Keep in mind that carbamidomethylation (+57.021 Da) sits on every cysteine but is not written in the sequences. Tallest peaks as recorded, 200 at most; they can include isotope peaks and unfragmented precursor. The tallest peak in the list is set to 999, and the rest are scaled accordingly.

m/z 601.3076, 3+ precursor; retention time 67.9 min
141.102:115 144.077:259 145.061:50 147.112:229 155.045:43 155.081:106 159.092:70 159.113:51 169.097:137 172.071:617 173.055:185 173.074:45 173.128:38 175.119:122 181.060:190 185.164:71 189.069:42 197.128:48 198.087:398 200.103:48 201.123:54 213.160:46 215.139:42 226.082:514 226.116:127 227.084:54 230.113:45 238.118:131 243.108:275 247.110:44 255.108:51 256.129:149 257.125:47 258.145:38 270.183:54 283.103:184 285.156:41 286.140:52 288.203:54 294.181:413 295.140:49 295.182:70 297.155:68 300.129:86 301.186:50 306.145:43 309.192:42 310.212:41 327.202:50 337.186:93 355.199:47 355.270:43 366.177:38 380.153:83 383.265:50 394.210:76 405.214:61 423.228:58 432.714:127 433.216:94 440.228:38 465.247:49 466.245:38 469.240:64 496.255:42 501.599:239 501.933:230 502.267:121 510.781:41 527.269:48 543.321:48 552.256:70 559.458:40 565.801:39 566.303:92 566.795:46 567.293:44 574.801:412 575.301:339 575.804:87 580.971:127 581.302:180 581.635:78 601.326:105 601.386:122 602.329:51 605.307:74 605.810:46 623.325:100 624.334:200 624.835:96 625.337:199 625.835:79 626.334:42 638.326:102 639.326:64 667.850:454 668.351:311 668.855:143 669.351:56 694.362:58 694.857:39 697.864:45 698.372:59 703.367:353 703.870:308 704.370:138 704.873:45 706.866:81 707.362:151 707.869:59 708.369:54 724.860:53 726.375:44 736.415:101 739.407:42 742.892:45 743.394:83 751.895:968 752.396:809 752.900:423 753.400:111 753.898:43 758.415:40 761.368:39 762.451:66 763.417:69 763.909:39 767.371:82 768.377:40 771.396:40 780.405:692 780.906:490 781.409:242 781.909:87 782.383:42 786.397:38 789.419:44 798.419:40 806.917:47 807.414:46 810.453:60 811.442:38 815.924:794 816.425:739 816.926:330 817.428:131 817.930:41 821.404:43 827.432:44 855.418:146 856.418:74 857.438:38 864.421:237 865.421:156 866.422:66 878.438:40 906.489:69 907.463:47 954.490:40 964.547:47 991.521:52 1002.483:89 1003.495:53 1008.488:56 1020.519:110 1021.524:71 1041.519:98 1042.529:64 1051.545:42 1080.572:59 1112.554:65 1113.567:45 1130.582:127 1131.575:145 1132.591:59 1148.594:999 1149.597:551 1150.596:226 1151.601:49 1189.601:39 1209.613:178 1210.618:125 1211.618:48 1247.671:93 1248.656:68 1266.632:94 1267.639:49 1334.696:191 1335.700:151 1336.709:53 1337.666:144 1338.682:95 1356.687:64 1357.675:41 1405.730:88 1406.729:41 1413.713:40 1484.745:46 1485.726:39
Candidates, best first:
- [Carbamyl]-QAGPASVPLRTEEEFK (99%)
Modifications: carbamylation on the N-terminus
Matched intensity: 65%
Backbone bonds with an ion: 11 of 15
Protein's organism: Homo sapiens
Observed mass: 1800.901 Da
Peak annotations: int. PA-CO (141.10), a1 (144.08), y1 (147.11), int. GP (155.08), int. PA (169.10), b1 (172.07), b1 isotope (173.07), int. VP (197.13), b2-NH3 (226.08), int. AGP (226.12), b2-NH3 isotope (227.08), int. PAS-H2O (238.12), b2 (243.11), int. PAS (256.13), int. ASV (258.15), b3-NH3 (283.10), y2 (294.18), y2 isotope (295.18), int. AGPA (297.16), b3 (300.13), int. VPL (310.21), int. PASV (355.20), b4-NH3 (380.15), y3-H2O (405.21), y13³⁺ (501.60), y13³⁺ isotope (501.93), y13³⁺ 2nd isotope (502.27), b10²⁺ (510.78), y9-H2O²⁺ (565.80), y9²⁺ (574.80), y9²⁺ isotope (575.30), y9²⁺ 2nd isotope (575.80), y10²⁺ (624.33), y10²⁺ isotope (624.84), y11²⁺ (667.85), y11²⁺ isotope (668.35), y11²⁺ 2nd isotope (668.86), y11²⁺ 3rd isotope (669.35), y12-H2O²⁺ (694.36), y12-H2O²⁺ isotope (694.86), y12²⁺ (703.37), y12²⁺ isotope (703.87), y12²⁺ 2nd isotope (704.37), y12²⁺ 3rd isotope (704.87), int. PLRTEE (726.38), y13-H2O²⁺ (742.89), y13²⁺ (751.90), y13²⁺ isotope (752.40), y13²⁺ 2nd isotope (752.90), y13²⁺ 3rd isotope (753.40), y14-H2O²⁺ (771.40), y14²⁺ (780.41), y14²⁺ isotope (780.91), y14²⁺ 2nd isotope (781.41), y14²⁺ 3rd isotope (781.91), y15-H2O²⁺ (806.92), y15-H2O²⁺ isotope (807.41), y15²⁺ (815.92), y15²⁺ isotope (816.43), y15²⁺ 2nd isotope (816.93), y15²⁺ 3rd isotope (817.43), y8 (1051.55), y9-H2O (1130.58), y9-NH3 (1131.58), y9 (1148.59), y9 isotope (1149.60), y9 2nd isotope (1150.60), y9 3rd isotope (1151.60), y10 (1247.67), y11 (1334.70), y11 isotope (1335.70), y11 2nd isotope (1336.71), y12 (1405.73), y12 isotope (1406.73)

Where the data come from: The specimen is from Homo sapiens. Experimental condition: strain: NB4; material: cells; medium: RPMI-1640; method: label-free nanoLC-MS/MS, Q Exactive, Top10 HCD. The enzyme used for digestion was trypsin. Fragmented using HCD.